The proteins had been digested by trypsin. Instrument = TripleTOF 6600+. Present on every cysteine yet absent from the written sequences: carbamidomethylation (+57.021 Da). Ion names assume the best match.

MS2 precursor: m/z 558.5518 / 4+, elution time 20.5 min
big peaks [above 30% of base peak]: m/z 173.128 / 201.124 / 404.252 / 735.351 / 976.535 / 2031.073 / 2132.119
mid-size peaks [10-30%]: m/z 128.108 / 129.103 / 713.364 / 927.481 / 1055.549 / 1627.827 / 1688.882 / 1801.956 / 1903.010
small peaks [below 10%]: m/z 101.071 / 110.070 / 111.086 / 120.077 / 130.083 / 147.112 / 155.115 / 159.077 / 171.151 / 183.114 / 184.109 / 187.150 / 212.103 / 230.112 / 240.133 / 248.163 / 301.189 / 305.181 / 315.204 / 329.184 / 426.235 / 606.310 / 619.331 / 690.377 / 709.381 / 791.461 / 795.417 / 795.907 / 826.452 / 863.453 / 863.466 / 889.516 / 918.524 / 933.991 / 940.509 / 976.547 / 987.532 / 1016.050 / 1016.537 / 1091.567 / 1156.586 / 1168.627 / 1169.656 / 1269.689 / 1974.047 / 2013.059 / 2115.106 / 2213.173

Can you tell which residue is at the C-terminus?
K, that is, lysine.

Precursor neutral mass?
Applying (m/z − 1.00728) × 4 yields 2230.178 Da.

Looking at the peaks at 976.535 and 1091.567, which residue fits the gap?
The two peaks differ by 115.032; this matches aspartate (D), residue mass 115.027.

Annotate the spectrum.
147.11 is y1 +K | 248.16 is y2 +T | 305.18 is y3 +G | 404.25 is y4 +V | 606.31 is y6 +SD | 735.35 is y7 +E | 863.45 is y8 +K | 976.54 is y9 +L | 1091.57 is y10 +D | 795.42 is y14++ | 1688.88 is y15 +V | 1801.96 is y16 +I | 1903.01 is y17 +T | 1974.05 is y18 +A | 987.53 is y18++ | 2031.07 is y19 +G | 1016.05 is y19++ | 2132.12 is y20 +T | 201.12 is b2 +VT | 329.18 is b4 +GA | 129.10 is y1-H2O | 2013.06 is y19-H2O | 2115.11 is y20-NH3 | 183.11 is b2-H2O | 240.13 is b3-H2O | 619.33 is b12-H2O++ | 173.13 is a2 | 301.19 is a4 | 159.08 is int. TG | 212.10 is int. TGA-H2O | 230.11 is int. TGA

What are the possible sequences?
VTGATIVNRVEDLKESDVGTK
Estimated probability: 99%
Close rivals: none close

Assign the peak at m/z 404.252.
The m/z 404.252 peak is y4, meaning the last 4 residues (VGTK), charge 1+.

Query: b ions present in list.
b2 and b4.